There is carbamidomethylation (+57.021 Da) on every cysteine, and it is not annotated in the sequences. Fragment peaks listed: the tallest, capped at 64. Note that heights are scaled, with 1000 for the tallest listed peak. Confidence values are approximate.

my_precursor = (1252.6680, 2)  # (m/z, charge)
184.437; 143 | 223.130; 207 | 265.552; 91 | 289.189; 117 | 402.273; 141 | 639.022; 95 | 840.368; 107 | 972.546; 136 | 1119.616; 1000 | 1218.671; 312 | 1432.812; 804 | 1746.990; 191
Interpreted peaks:
289.189 y3 +AAK
402.273 y4 +L
972.546 y10
1119.616 y11 +F
1218.671 y12 +V
1432.812 y14 +TL
1746.990 y17 +TNV
Shortlist:
#1 LSEEGIETNVTLVFSANQAVLAAK (confidence 90%)
Formula: C110H182N28O38; Monoisotopic mass: 2503.3170 Da; Error: +1.8 ppm; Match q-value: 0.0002; Protein's organism: Nitrososphaera viennensis; Measured neutral mass: 2503.321 Da; Order taken from the database: L1-E7, T8-V10, T11-L12, S15-V20, A22-K24

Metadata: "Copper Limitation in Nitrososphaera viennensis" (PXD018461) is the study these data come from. Derived from Nitrososphaera viennensis EN76. Recorded for this sample: strain: EN76; material: cells; treatment: copper limitation (TETA chelator); time: 13 days; extract: TRIzol protein extract. For digestion, trypsin was used. The instrument was Q Exactive Plus. Fragment m/z values are singly charged equivalents where a charge could be assigned, and as recorded otherwise.